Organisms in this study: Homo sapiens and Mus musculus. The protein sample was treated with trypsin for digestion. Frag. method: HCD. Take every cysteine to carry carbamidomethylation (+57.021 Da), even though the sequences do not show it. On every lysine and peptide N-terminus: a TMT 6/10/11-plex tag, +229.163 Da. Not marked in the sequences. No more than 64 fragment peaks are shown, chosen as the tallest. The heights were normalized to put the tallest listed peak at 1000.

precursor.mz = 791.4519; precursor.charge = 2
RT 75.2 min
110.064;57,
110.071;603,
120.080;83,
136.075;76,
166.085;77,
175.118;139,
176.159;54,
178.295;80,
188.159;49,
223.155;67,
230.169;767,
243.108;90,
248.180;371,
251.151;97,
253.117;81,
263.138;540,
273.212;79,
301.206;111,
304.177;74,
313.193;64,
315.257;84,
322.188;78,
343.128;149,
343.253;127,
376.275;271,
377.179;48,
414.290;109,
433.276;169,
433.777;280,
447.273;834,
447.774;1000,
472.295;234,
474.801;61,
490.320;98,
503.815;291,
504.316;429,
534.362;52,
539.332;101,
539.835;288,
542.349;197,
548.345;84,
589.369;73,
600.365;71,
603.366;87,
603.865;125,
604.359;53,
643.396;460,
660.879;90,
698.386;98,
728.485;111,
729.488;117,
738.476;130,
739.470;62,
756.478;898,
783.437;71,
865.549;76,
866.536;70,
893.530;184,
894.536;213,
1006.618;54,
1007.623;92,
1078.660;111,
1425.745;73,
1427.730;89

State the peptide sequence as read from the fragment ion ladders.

The precursor appears at m/z 791.4519 with charge 2+; its neutral mass is 1580.889 Da.

y series, read from the C-terminus, beginning at water plus a proton (19.018):
y1 166.085: +147.067 = F
y2 263.138: +97.053 = P
y3 377.179: +114.041 = N
Intact peptide (MH+) less the final y ion: 1204.72 = an unassigned stretch

b ladder from the N-terminus, baseline proton = 1.007:
b1 301.206: +300.199 = A with the terminal +229.16
b2 414.290: +113.084 = L/I
b3 542.349: +128.059 = Q
b4 643.396: +101.047 = T
b5 756.478: +113.082 = L/I
b6 893.530: +137.052 = H
b7 1006.618: +113.088 = L/I

Across the two ladders, b 1006.618 to the complement of y 377.179: 199.11 = a gap, perhaps A + Q

From these steps alone: ALQTLHL<gap 199.11>NPF. L stands for leucine or isoleucine, which have the same mass.

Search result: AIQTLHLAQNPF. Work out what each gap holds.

Gap 199.11 -> AQ (199.096)
Whole peptide: calculated 1580.888 Da, measured 1580.889.

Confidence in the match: 99%
Labelled peaks: 756.478 -> b5, 447.273 -> b6 2+, 230.169 -> tag ion, 110.071 -> Imm-H, 263.138 -> y2, 643.396 -> b4, 503.815 -> b7 2+, 542.349 -> b3, 893.530 -> b6, 738.476 -> b5-H2O, 603.865 -> b9 2+ iso1, 301.206 -> b1, 728.485 -> a5, 414.290 -> b2, 539.332 -> b8 2+, 251.151 -> LH internal, 243.108 -> QN internal, 603.366 -> b9 2+, 120.080 -> Imm-F, 273.212 -> a1, 322.188 -> HLA internal, 166.085 -> y1, 223.155 -> LH-CO internal, 1006.618 -> b7, 377.179 -> y3